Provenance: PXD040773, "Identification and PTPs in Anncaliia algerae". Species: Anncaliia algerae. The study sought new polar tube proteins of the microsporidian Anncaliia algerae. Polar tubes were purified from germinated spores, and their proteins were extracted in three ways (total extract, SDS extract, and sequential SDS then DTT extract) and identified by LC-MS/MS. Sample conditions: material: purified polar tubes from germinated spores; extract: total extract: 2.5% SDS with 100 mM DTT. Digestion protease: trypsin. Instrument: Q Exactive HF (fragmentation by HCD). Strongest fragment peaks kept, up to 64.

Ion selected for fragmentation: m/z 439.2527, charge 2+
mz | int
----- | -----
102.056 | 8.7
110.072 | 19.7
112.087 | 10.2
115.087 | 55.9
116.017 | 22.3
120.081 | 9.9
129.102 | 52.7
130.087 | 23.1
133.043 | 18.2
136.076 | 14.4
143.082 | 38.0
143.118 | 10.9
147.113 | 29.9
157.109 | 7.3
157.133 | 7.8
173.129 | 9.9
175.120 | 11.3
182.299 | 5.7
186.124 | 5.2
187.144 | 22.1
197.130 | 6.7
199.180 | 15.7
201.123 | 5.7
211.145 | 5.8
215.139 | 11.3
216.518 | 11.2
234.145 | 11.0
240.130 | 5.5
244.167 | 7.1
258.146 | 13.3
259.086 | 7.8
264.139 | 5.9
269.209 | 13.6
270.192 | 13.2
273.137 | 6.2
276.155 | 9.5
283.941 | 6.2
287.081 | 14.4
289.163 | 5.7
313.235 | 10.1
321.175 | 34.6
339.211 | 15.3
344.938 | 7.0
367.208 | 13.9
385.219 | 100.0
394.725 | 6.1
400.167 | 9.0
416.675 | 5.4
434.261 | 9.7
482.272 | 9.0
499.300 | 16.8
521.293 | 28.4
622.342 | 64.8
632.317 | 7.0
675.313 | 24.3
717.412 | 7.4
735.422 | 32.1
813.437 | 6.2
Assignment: AALTSLSSK
Est. probability: 99%
Lower-ranked matches: none found
Matched intensity: 41% | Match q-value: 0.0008 | Taxon: Anncaliia algerae | Measured neutral mass: 876.491 Da | Order not shown by the fragments: none
Annotation:
147.113,y1+ +K
234.145,y2+ +S
321.175,y3+ +S
434.261,y4+ +L
521.293,y5+ +S
622.342,y6+ +T
735.422,y7+ +L
143.082,b2+ +AA
129.102,y1-H2O+
130.087,y1-NH3+
717.412,y7-H2O+
394.725,y8-H2O++
115.087,a2+